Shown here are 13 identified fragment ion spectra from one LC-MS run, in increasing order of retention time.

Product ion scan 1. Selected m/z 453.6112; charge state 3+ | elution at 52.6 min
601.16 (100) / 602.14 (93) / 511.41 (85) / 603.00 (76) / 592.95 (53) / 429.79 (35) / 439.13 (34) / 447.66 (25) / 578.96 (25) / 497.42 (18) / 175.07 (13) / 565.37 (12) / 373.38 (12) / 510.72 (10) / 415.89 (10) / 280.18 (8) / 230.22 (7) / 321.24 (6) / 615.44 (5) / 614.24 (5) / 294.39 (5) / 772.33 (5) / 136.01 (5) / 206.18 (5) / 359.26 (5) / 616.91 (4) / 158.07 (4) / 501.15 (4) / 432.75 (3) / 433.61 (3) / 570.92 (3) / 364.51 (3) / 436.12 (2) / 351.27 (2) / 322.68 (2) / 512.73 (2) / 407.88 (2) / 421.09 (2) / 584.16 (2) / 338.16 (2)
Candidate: (tmt)-K(tmt)GTLYYR [99%]
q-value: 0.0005; Protein match: Chromo domain-containing protein (PAPYR_5043, A0ABQ8UIE8); Measured neutral mass: 1357.812 Da
Assignments: 175.07 -> y1 | 338.16 -> y2 | 501.15 -> y3 | 614.24 -> y4 | 772.33 -> y6 | 294.39 -> b1^2 | 322.68 -> b2^2 | 373.38 -> b3^2 | 429.79 -> b4^2 | 511.41 -> b5^2 | 592.95 -> b6^2 | 158.07 -> y1-17 | 447.66 -> prec-18^3 | 136.01 -> Y immonium

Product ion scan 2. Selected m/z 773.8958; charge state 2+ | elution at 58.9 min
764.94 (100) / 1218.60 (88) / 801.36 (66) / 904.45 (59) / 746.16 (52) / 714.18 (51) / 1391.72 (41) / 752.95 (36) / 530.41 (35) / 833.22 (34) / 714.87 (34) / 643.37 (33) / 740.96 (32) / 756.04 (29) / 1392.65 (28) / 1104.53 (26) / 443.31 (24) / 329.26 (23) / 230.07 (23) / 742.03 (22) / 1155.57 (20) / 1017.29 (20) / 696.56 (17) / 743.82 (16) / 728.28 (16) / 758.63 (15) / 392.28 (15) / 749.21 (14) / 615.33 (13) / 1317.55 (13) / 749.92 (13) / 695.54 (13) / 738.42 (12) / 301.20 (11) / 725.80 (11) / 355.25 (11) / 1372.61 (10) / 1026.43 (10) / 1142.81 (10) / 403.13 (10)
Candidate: (tmt)-VNSLASPQEC(cam)GR [99%]
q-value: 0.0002; Protein match: 4-alpha-glucanotransferase (PAPYR_3605, A0ABQ8UQA7); Measured neutral mass: 1545.777 Da
Assignments: 392.28 -> y3 | 746.16 -> y6 | 833.22 -> y7 | 904.45 -> y8 | 1017.29 -> y9 | 1104.53 -> y10 | 1218.60 -> y11 | 329.26 -> b1 | 443.31 -> b2 | 530.41 -> b3 | 643.37 -> b4 | 714.18 -> b5 | 801.36 -> b6 | 1026.43 -> b8 | 1155.57 -> b9 | 1372.61 -> b11 | 728.28 -> y6-18 | 696.56 -> b5-18 | 301.20 -> a1 | 615.33 -> a4 | 764.94 -> prec-18^2

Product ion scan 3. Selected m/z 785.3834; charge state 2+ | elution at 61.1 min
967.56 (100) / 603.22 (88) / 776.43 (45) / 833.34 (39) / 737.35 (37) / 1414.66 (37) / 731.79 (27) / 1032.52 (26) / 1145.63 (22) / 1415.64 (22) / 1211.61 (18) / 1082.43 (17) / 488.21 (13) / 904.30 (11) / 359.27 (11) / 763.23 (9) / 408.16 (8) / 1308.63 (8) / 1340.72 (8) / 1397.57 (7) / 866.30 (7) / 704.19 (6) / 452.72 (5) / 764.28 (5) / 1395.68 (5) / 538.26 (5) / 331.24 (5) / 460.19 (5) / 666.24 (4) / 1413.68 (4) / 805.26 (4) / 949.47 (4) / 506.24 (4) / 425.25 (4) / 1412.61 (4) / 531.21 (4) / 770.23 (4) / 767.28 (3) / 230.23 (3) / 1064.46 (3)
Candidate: (tmt)-EEDTEAQLYSR [99%]
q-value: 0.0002; Protein match: Ubiquitinconjugating enzyme subfamily protein (PAPYR_6789, A0ABQ8UK41); Measured neutral mass: 1568.752 Da
Assignments: 425.25 -> y3 | 538.26 -> y4 | 666.24 -> y5 | 737.35 -> y6 | 866.30 -> y7 | 967.56 -> y8 | 1082.43 -> y9 | 1211.61 -> y10 | 359.27 -> b1 | 488.21 -> b2 | 603.22 -> b3 | 704.19 -> b4 | 833.34 -> b5 | 904.30 -> b6 | 1032.52 -> b7 | 1145.63 -> b8 | 1308.63 -> b9 | 1395.68 -> b10 | 408.16 -> y3-17 | 949.47 -> y8-18 | 1064.46 -> y9-18 | 331.24 -> a1 | 460.19 -> a2 | 805.26 -> a5 | 776.43 -> prec-18^2

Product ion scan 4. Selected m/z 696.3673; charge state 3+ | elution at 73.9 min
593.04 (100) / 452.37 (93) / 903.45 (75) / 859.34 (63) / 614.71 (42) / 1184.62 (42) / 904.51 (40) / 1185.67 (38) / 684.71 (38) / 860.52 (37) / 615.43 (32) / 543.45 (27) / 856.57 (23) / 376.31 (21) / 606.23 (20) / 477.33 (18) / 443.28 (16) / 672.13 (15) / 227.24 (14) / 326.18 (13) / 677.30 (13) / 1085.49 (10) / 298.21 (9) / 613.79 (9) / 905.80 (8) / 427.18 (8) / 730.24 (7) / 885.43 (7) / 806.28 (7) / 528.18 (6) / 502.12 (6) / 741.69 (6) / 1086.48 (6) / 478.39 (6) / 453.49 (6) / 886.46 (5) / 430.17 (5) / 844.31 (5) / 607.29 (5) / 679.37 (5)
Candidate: (tmt)-EAAGTAEPEVPEAETK(tmt) [99%]
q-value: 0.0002; Protein match: S-adenosylmethionine-dependent methyltransferase (PAPYR_994, A0ABQ8UTB0); Measured neutral mass: 2086.080 Da
Assignments: 376.31 -> y1 | 477.33 -> y2 | 606.23 -> y3 | 677.30 -> y4 | 806.28 -> y5 | 903.45 -> y6 | 452.37 -> y6^2 | 502.12 -> y7^2 | 614.71 -> y9^2 | 679.37 -> y10^2 | 430.17 -> b2 | 730.24 -> b6 | 859.34 -> b7 | 1085.49 -> b9 | 543.45 -> b9^2 | 1184.62 -> b10 | 593.04 -> b10^2 | 741.69 -> b13^2 | 856.57 -> b15^2 | 885.43 -> y6-18 | 478.39 -> y2+i | 607.29 -> y3+i | 860.52 -> b7+i | 904.51 -> y6+i | 1086.48 -> b9+i | 1185.67 -> b10+i

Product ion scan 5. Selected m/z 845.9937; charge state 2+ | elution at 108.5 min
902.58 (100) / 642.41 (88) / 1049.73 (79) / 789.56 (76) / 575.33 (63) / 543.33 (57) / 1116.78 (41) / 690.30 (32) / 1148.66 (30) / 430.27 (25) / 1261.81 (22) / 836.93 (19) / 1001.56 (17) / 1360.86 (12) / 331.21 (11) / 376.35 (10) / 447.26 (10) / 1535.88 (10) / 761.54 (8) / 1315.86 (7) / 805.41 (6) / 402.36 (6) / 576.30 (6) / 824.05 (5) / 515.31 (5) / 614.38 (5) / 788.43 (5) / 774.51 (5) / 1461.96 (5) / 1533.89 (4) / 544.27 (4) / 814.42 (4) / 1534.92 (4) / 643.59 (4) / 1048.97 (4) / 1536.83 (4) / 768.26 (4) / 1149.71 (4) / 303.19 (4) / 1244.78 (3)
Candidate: (tmt)-TVLVFPDDGAAK(tmt) [99%]
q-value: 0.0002; Protein match: Ribose-phosphate pyrophosphokinase 4 (PAPYR_3596, A0ABQ8UP33); Measured neutral mass: 1689.973 Da
Assignments: 376.35 -> y1 | 447.26 -> y2 | 575.33 -> y4 | 690.30 -> y5 | 805.41 -> y6 | 902.58 -> y7 | 1049.73 -> y8 | 1148.66 -> y9 | 1261.81 -> y10 | 1360.86 -> y11 | 331.21 -> b1 | 430.27 -> b2 | 543.33 -> b3 | 642.41 -> b4 | 789.56 -> b5 | 1001.56 -> b7 | 1116.78 -> b8 | 1315.86 -> b11 | 788.43 -> y6-17 | 303.19 -> a1 | 402.36 -> a2 | 515.31 -> a3 | 614.38 -> a4 | 761.54 -> a5 | 836.93 -> prec-18^2 | 544.27 -> b3+i | 576.30 -> y4+i | 643.59 -> b4+i | 1149.71 -> y9+i

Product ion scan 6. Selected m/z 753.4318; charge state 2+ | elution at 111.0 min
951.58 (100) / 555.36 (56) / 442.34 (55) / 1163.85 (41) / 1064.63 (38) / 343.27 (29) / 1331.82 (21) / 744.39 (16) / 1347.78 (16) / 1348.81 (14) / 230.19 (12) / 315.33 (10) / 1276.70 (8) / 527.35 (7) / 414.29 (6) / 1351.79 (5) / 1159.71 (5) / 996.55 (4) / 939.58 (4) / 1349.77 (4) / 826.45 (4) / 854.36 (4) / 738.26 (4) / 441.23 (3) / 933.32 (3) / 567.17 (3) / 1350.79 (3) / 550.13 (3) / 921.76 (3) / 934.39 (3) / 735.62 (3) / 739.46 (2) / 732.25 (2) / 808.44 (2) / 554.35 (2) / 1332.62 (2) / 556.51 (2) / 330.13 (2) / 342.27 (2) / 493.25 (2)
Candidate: (tmt)-LVIPSSLGYGDR [99%]
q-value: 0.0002; Protein match: peptidylprolyl isomerase (PAPYR_3226, A0ABQ8UN35); Measured neutral mass: 1504.849 Da
Assignments: 567.17 -> y5 | 854.36 -> y8 | 951.58 -> y9 | 1064.63 -> y10 | 1163.85 -> y11 | 343.27 -> b1 | 442.34 -> b2 | 555.36 -> b3 | 826.45 -> b6 | 939.58 -> b7 | 996.55 -> b8 | 1159.71 -> b9 | 1331.82 -> b11 | 330.13 -> y3-17 | 493.25 -> y4-17 | 550.13 -> y5-17 | 933.32 -> y9-18 | 808.44 -> b6-18 | 921.76 -> b7-18 | 315.33 -> a1 | 414.29 -> a2 | 527.35 -> a3 | 744.39 -> prec-18^2 | 556.51 -> b3+i

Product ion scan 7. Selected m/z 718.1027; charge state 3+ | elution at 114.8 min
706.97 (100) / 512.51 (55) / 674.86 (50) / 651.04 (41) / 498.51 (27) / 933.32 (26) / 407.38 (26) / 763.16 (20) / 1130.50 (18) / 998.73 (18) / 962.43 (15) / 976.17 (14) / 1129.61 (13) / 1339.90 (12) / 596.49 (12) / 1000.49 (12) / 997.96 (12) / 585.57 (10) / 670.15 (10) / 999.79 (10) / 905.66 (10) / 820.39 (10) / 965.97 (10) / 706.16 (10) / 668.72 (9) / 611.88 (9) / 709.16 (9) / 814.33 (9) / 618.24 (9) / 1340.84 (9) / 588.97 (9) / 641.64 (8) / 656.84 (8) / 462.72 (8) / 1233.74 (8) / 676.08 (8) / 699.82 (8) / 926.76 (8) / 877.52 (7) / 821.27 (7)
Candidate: (tmt)-LLK(tmt)PLPAFGENPELR [99%]
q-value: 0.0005; Protein match: AAA+ ATPase domain-containing protein (PAPYR_7459, A0ABQ8UIB8); Measured neutral mass: 2151.286 Da
Assignments: 814.33 -> y7 | 1129.61 -> y10 | 1339.90 -> y12 | 905.66 -> y14^2 | 407.38 -> b3^2 | 512.51 -> b5^2 | 596.49 -> b7^2 | 670.15 -> b8^2 | 763.16 -> b10^2 | 820.39 -> b11^2 | 933.32 -> b13^2 | 1340.84 -> y12+i

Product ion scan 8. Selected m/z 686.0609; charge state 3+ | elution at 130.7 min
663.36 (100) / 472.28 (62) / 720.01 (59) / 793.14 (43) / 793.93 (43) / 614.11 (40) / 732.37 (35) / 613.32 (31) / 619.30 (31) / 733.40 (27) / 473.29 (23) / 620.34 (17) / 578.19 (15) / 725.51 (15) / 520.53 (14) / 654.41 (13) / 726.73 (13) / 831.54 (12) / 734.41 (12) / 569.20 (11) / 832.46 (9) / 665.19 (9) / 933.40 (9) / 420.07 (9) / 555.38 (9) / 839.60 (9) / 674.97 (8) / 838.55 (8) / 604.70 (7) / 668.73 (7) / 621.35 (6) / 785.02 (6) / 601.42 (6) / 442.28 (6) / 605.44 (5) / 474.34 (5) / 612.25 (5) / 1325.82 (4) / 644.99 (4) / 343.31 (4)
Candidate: (tmt)-APLTILNSDAVLM(ox)PTVR [90%]
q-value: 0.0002; Protein match: Uncharacterized protein (PAPYR_9609, A0ABQ8UC45); Measured neutral mass: 2055.161 Da
Assignments: 472.28 -> y4 | 619.30 -> y5 | 732.37 -> y6 | 831.54 -> y7 | 612.25 -> b4 | 725.51 -> b5 | 838.55 -> b6 | 420.07 -> b6^2 | 520.53 -> b8^2 | 578.19 -> b9^2 | 613.32 -> b10^2 | 663.36 -> b11^2 | 793.14 -> b13^2 | 473.29 -> y4+i

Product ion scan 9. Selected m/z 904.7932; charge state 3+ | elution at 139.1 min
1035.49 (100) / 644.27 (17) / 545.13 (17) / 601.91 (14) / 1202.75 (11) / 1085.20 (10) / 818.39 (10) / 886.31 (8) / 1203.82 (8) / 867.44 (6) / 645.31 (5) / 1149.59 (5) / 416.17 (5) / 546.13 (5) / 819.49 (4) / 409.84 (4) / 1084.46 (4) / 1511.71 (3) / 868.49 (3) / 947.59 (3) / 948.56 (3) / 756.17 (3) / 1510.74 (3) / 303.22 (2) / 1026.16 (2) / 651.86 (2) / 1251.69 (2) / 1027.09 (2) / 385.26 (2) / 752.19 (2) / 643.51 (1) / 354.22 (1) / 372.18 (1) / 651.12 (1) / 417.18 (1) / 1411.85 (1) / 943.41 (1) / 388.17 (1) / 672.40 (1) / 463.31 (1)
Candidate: (ac)-MEIEVPSNPSTAIVPSAEPGNSSK(tmt) [90%]
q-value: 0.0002; Protein match: Pre-mRNA-splicing factor cwf17 (PAPYR_1948, A0ABQ8UST0); Measured neutral mass: 2711.358 Da
Assignments: 463.31 -> y2 | 818.39 -> y6 | 409.84 -> y6^2 | 947.59 -> y7 | 1202.75 -> y10 | 601.91 -> y10^2 | 886.31 -> y16^2 | 1035.49 -> y19^2 | 1084.46 -> y20^2 | 1149.59 -> y21^2 | 303.22 -> b2 | 416.17 -> b3 | 545.13 -> b4 | 644.27 -> b5 | 1510.74 -> b14 | 756.17 -> b14^2 | 1026.16 -> y19-18^2 | 417.18 -> b3+i | 546.13 -> b4+i | 645.31 -> b5+i | 819.49 -> y6+i | 1203.82 -> y10+i

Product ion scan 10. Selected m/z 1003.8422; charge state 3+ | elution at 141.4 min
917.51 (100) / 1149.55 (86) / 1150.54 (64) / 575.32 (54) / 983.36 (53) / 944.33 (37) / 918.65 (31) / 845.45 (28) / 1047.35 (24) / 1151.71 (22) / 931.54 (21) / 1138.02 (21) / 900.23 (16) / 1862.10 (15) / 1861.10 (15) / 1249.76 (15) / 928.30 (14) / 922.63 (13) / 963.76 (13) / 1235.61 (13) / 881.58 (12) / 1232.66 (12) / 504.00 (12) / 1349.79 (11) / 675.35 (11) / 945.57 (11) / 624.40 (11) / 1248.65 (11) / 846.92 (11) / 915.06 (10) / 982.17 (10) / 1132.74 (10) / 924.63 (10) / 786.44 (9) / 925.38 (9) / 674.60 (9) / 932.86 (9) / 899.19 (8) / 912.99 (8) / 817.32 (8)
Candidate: (tmt)-LQTLTMPGNYLNGEVPQC(cam)FITNNR [90%]
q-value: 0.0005; Protein match: Leucine rich repeat domain protein (PAPYR_1055, A0ABQ8V017); Measured neutral mass: 3008.505 Da
Assignments: 504.00 -> y4 | 924.63 -> y7 | 1149.55 -> y9 | 575.32 -> y9^2 | 1248.65 -> y10 | 912.99 -> y15^2 | 1047.35 -> y18^2 | 786.44 -> b5 | 917.51 -> b6 | 817.32 -> b13^2 | 881.58 -> b14^2 | 1861.10 -> b15 | 918.65 -> b6+i | 1150.54 -> y9+i | 1862.10 -> b15+i

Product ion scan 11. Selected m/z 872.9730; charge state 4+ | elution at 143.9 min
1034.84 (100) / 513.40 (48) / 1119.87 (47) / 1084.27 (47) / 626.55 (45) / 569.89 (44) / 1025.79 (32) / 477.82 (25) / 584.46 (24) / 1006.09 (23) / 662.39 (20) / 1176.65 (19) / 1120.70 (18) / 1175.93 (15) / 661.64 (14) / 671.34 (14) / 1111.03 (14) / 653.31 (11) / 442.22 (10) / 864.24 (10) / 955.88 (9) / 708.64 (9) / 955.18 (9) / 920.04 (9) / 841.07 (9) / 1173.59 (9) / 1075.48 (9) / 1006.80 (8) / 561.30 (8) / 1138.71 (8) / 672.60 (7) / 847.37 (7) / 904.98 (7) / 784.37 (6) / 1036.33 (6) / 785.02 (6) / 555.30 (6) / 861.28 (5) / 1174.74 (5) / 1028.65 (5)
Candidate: (tmt)-AVAISPDAALLAVGTTDGHLELLETATMHSVR [90%]
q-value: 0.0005; Protein match: Microtubule-associated protein (PAPYR_3485, A0ABQ8USV7); Measured neutral mass: 3487.863 Da
Assignments: 847.37 -> y15^2 | 904.98 -> y16^2 | 955.88 -> y17^2 | 1006.09 -> y18^2 | 1034.84 -> y19^2 | 1084.27 -> y20^2 | 1119.87 -> y21^2 | 584.46 -> b4 | 513.40 -> b9^2 | 1138.71 -> b10 | 569.89 -> b10^2 | 626.55 -> b11^2 | 841.07 -> b16^2 | 1173.59 -> b22^2 | 671.34 -> b5 or y18^3 | 1025.79 -> b9 or y19-18^2

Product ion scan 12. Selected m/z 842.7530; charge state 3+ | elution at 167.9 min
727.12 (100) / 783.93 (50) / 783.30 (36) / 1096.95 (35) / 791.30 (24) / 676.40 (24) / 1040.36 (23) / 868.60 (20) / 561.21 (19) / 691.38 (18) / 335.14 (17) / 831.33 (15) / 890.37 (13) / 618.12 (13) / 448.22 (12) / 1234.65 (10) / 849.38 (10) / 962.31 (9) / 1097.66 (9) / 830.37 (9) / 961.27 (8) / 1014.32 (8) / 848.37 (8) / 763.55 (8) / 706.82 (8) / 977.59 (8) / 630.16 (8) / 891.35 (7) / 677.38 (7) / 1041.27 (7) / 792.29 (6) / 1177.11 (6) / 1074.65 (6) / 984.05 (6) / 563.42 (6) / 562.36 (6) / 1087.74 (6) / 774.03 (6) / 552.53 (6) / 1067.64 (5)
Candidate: (tmt)-AAEEMESSGLFALLGDDLIC(cam)R [99%]
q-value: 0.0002; Protein match: Uncharacterized protein (PAPYR_6410, A0ABQ8UFI7); Measured neutral mass: 2525.237 Da
Assignments: 335.14 -> y2 | 448.22 -> y3 | 561.21 -> y4 | 676.40 -> y5 | 791.30 -> y6 | 848.37 -> y7 | 961.27 -> y8 | 1074.65 -> y9 | 630.16 -> b4 | 890.37 -> b6 | 977.59 -> b7 | 1234.65 -> b10 | 618.12 -> b10^2 | 691.38 -> b11^2 | 727.12 -> b12^2 | 783.30 -> b13^2 | 868.60 -> b15^2 | 1040.36 -> b18^2 | 1096.95 -> b19^2 | 830.37 -> y7-18 | 1087.74 -> b19-18^2 | 831.33 -> y7-17 or b14-18^2 | 562.36 -> y4+i | 677.38 -> y5+i | 792.29 -> y6+i | 891.35 -> b6+i

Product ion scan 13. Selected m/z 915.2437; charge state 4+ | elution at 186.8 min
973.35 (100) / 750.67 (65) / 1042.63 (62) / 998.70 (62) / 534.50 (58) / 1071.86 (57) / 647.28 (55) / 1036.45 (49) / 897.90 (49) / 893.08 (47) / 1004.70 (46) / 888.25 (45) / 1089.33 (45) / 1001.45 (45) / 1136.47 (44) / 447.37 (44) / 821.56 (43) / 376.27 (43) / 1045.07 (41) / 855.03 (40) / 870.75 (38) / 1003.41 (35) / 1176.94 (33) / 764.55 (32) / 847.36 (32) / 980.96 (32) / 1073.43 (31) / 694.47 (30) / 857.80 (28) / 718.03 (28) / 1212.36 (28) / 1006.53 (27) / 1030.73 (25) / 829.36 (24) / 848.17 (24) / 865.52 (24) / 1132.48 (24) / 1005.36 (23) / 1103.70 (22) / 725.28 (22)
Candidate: (tmt)-LMDALGLLTNDLVFQAGSGGTSLTSM(ox)TALSAK(tmt) [90%]
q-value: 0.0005; Protein match: Citrate lyase alpha chain (PAPYR_9652, A0ABQ8U7X2); Measured neutral mass: 3656.946 Da
Assignments: 376.27 -> y1 | 447.37 -> y2 | 534.50 -> y3 | 647.28 -> y4 | 829.36 -> y15^2 | 857.80 -> y16^2 | 893.08 -> y17^2 | 1030.73 -> y19^2 | 1136.47 -> y21^2 | 973.35 -> b16^2 | 1001.45 -> b17^2 | 1045.07 -> b18^2 | 1073.43 -> b19^2

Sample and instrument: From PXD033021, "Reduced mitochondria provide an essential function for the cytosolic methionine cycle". The material is from Paratrimastix pyriformis. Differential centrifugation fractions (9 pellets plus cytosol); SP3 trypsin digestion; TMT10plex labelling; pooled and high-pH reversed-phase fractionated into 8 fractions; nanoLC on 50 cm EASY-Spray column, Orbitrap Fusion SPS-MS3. Sample conditions: material: cells; tmt channels: differential centrifugation subcellular fractions (LOPIT). Proteolytic enzyme: trypsin. Mass spectrometer: Orbitrap Fusion. Fragmentation method: CID. The fragment scans are low resolution (about ±0.5 m/z).